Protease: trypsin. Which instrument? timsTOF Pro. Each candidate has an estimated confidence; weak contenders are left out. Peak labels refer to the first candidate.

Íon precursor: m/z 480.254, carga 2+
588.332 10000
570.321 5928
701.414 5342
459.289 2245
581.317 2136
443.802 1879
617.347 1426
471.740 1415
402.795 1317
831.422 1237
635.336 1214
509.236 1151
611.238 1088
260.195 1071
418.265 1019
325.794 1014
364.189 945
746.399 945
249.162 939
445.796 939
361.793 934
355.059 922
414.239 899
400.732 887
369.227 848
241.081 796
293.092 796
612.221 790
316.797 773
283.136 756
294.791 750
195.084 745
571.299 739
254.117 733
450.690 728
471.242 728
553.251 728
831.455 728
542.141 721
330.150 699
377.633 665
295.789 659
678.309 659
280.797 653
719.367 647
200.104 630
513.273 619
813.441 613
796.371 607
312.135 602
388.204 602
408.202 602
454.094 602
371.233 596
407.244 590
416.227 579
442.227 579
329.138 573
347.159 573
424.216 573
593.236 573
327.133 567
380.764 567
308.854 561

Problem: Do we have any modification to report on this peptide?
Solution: Nope.

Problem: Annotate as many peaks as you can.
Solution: y2 +IK at 260.195; y4 +AQ at 459.289; y5 +E at 588.332; y6 +I at 701.414; y3-NH3 at 371.233; y5-H2O at 570.321; y5-NH3 at 571.299; y7-NH3 at 813.441; b2-H2O at 241.081; b7-NH3 at 796.371; prec-H2O++ at 471.242; prec-NH3++ at 471.740; internal AQ at 200.104; internal IEAQ at 442.227

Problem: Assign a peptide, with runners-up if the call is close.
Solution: EEIEAQIK - 95%